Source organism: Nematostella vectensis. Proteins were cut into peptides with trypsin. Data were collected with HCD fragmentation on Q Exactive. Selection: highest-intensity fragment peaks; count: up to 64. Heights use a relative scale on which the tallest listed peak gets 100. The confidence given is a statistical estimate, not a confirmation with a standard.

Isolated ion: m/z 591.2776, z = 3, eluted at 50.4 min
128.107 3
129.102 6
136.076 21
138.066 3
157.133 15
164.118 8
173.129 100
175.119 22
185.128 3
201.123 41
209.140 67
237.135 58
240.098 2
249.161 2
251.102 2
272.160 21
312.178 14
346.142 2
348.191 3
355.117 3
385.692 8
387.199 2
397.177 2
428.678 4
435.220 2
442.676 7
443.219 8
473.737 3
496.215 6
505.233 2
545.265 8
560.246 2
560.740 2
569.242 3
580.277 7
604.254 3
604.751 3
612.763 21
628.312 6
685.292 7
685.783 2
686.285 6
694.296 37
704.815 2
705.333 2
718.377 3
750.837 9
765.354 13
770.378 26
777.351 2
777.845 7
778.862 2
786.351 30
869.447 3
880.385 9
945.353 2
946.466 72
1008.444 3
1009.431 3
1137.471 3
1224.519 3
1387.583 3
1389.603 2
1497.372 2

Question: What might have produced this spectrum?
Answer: TVAIYSEQDANHMHR [very high, 99%]

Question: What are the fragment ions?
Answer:
- y1, 175.119
- y2, 312.178
- y3, 443.219
- y4, 580.277
- y6, 765.354
- y7, 880.385
- y8, 1008.444
- y9^2+, 569.242
- y10, 1224.519
- y10^2+, 612.763
- y11, 1387.583
- y11^2+, 694.296
- y12^2+, 750.837
- y13^2+, 786.351
- b2, 201.123
- b3, 272.160
- y8-NH3^2+, 496.215
- y9-H2O^2+, 560.246
- y10-NH3^2+, 604.254
- y11-H2O^2+, 685.292
- y11-NH3^2+, 685.783
- y13-H2O^2+, 777.351
- y13-NH3^2+, 777.845
- a2, 173.129
- int. AI-CO, 157.133
- int. AI, 185.128
- int. YS, 251.102
- int. AIY, 348.191
- immonium Y, 136.076
- y10-NH3^2+ isotope, 604.751